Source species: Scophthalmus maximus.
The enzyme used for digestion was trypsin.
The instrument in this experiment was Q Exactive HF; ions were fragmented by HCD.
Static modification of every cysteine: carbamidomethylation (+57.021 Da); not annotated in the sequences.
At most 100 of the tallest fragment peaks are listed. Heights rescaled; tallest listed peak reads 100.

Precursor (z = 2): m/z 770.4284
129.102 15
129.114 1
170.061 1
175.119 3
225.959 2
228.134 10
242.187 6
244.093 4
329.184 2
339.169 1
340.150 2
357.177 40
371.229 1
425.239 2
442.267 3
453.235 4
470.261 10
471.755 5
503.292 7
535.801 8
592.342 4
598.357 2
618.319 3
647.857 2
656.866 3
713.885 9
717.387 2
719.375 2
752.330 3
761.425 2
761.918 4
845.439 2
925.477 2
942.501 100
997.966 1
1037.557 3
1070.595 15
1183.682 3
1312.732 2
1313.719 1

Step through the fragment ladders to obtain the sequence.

For precursor m/z 770.4284 and charge 2+: neutral mass 1538.842 Da.

y series, reading in from the C-terminus, initial value water plus a proton (19.018):
y1 175.119: +156.101 = R
y ion 503.292: +328.173 = unidentified residues
y ion 618.319: +115.027 = D
y ion 717.387: +99.068 = V
y ion 845.439: +128.052 = Q
y ion 942.501: +97.062 = P
y ion 1070.595: +128.094 = K
y ion 1183.682: +113.087 = L/I
y ion 1312.732: +129.050 = E
Last y ion to whole peptide (MH+): 227.12 = a gap that could be L/I + N, or Q + V

With a proton (1.007) as the starting point, the b ladder from the N-terminus reads:
b2 228.134: +227.127 = a gap that could be A + R, or L/I + N, or Q + V
b3 357.177: +129.043 = E
b4 470.261: +113.084 = L/I
b5 598.357: +128.096 = K
b ion 1037.557: +439.200 = unidentified residues

From these steps alone: (227.127 Da)ELKPQVD(328.173 Da)R. L is written for L/I.

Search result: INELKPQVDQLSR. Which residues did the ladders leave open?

227.127: IN, 227.127 by calculation
328.173: QLS, 328.175 by calculation
Whole peptide: calculated 1538.842 Da, measured 1538.842.

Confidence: firm, 99%
Labelled peaks:
- y8, 942.501
- b3, 357.177
- y9, 1070.595
- b4, 470.261
- b2, 228.134
- y12²⁺, 713.885
- y9²⁺, 535.801
- y4, 503.292
- internal LK, 242.187
- y8²⁺, 471.755
- internal NE, 244.093
- precursor-NH3²⁺, 761.918
- y10²⁺, 592.342
- b4-NH3, 453.235
- y1, 175.119
- y10, 1183.682
- a4, 442.267
- y11²⁺, 656.866
- b9, 1037.557
- y5, 618.319
- b3-NH3, 340.150
- b5, 598.357
- precursor-H2O²⁺, 761.425
- y11, 1312.732
- y6, 717.387
- y7, 845.439
- y11-H2O²⁺, 647.857
- y8-NH3, 925.477
- a3, 329.184
- b3-H2O, 339.169
- internal ELK, 371.229
- immonium R, 129.114